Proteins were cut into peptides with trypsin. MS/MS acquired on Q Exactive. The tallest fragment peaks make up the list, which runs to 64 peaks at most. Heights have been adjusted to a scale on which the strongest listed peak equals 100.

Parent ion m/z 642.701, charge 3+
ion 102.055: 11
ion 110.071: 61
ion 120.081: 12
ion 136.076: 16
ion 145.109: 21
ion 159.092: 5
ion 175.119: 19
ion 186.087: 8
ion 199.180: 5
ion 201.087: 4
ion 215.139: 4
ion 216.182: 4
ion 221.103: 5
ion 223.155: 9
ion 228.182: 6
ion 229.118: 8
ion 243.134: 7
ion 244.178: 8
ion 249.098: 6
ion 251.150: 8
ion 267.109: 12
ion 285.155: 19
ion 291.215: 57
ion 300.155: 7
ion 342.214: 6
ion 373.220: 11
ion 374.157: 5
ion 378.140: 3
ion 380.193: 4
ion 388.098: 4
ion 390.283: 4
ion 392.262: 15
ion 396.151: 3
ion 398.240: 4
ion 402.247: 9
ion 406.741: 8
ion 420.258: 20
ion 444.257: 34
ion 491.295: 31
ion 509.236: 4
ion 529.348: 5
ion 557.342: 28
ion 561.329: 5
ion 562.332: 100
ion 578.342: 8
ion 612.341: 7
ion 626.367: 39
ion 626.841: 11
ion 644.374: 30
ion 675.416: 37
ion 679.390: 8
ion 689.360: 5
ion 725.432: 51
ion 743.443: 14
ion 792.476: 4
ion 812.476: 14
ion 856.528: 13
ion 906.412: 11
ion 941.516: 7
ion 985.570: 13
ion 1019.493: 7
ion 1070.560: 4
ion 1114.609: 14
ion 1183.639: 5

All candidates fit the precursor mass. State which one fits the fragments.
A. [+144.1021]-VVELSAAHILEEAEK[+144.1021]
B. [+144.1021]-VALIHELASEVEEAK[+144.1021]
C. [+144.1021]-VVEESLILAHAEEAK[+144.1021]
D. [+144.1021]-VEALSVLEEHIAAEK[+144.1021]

D fits best. b and y ions matched to peaks: 6 for A, 3 for B, 3 for C and 19 for D.

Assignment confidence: probable
Identified fragments:
102.055 immonium E
110.071 immonium H
145.109 cleaved tag
201.087 internal-EA
215.139 internal-LE-CO
216.182 a1
223.155 internal-HI-CO
243.134 internal-LE
244.178 b1
249.098 internal-EH-H2O
251.150 internal-HI
267.109 internal-EH
291.215 y1
373.220 b2
378.140 internal-EEH-H2O
380.193 internal-EHI
396.151 internal-EEH
402.247 y2-H2O
406.741 y6++
420.258 y2
444.257 b3
491.295 y3
509.236 internal-LEEH
529.348 a4
557.342 b4
562.332 y4
626.367 b5-H2O
644.374 b5
675.416 y5
725.432 b6-H2O
743.443 b6
812.476 y6
856.528 b7
941.516 y7
985.570 b8
1070.560 y8
1114.609 b9
1183.639 y9